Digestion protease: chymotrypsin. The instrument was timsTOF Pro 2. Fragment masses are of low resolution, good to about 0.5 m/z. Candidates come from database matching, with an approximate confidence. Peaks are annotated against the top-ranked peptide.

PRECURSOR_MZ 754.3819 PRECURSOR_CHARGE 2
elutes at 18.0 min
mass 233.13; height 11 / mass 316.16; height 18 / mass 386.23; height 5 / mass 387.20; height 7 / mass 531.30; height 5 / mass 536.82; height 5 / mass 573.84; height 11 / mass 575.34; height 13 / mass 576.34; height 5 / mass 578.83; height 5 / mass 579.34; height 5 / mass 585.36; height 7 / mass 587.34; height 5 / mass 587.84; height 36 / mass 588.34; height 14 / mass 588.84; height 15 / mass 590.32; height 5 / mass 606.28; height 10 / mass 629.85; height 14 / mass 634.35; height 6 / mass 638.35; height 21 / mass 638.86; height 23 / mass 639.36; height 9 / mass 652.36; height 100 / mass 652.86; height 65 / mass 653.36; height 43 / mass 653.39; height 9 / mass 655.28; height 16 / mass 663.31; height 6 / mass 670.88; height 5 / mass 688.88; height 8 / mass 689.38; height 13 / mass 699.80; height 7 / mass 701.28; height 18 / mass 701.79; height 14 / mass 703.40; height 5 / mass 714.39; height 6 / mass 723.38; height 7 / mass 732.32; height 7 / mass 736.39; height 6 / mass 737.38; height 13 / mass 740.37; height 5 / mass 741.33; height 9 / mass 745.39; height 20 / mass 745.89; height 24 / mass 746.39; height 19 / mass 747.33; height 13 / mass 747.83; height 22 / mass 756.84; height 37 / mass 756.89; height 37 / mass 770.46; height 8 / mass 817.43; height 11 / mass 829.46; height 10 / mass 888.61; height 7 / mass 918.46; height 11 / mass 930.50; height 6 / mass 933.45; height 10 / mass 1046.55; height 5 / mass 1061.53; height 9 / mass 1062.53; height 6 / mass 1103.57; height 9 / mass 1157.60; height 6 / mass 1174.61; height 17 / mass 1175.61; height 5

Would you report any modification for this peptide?
None to report.

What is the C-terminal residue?
Tryptophan, written W.

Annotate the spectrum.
{"y_4": 575.34, "y_5 +Q": 703.40, "y_6 +N": 817.43, "y_7 +T": 918.46, "y_8 +K": 1046.55, "y_9 +G": 1103.57, "y_11 2+ +TA": 638.35, "y_12 2+ +T": 688.88, "b_2 +MT": 233.13, "b_6": 590.32, "b_9 +TNQ": 933.45, "b_10 +K": 1061.53, "b_12 2+ +LE": 652.36, "b_4-H2O": 387.20, "a_7": 663.31, "b_3-H2O or y_2-H2O": 316.16, "y_10 2+ or b_11 2+": 587.84, "y_10 or b_11": 1174.61, "parent-H2O 2+": 745.39, "y_4 isotope": 576.34, "b_10 isotope": 1062.53}

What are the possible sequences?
{"MTTAGKTNQKLEW": "confident"}

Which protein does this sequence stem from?
Recoverin (RCVRN, P35243), residues 92 to 104.

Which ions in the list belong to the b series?
b2, b6, b9, b10 and b12.